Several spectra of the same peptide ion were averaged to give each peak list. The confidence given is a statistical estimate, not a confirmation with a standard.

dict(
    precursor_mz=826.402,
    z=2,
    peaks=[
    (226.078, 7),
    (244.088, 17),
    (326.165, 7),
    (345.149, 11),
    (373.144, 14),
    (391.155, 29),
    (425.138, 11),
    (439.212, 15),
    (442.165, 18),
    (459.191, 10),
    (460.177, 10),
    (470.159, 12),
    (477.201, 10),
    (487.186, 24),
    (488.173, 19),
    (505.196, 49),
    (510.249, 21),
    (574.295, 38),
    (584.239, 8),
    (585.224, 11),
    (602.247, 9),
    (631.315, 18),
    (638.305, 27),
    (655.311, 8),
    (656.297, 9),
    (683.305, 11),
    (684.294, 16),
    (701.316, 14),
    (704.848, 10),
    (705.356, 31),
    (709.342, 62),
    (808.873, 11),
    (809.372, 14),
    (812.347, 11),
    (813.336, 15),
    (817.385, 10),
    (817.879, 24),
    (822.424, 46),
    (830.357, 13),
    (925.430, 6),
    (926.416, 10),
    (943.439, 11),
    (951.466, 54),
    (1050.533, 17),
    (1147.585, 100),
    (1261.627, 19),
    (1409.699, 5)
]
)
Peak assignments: 226.078 = b2-H2O | 244.088 = b2 | 326.165 = internal PVE | 373.144 = b3-H2O | 391.155 = b3 | 439.212 = y3 | 477.201 = a4 | 487.186 = b4-H2O | 488.173 = b4-NH3 | 505.196 = b4 | 510.249 = y4 | 574.295 = y10++ | 584.239 = b5-H2O | 585.224 = b5-NH3 | 602.247 = b5 | 631.315 = y11++ | 638.305 = y5 | 683.305 = b6-H2O | 684.294 = b6-NH3 | 701.316 = b6 | 704.848 = y12++ | 709.342 = y6 | 812.347 = b7-H2O | 813.336 = b7-NH3 | 817.385 = p-H2O++ | 817.879 = p-NH3++ | 822.424 = y7 | 830.357 = b7 | 925.430 = b8-H2O | 926.416 = b8-NH3 | 943.439 = b8 | 951.466 = y8 | 1050.533 = y9 | 1147.585 = y10 | 1261.627 = y11
Peptide matches:
* ENFNPVEIAQAYEK [firm]
Formula: C74H110N18O25
Bond coverage: 10 of 13

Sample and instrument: The sample under study is from Zea mays. Dissociation method: CID.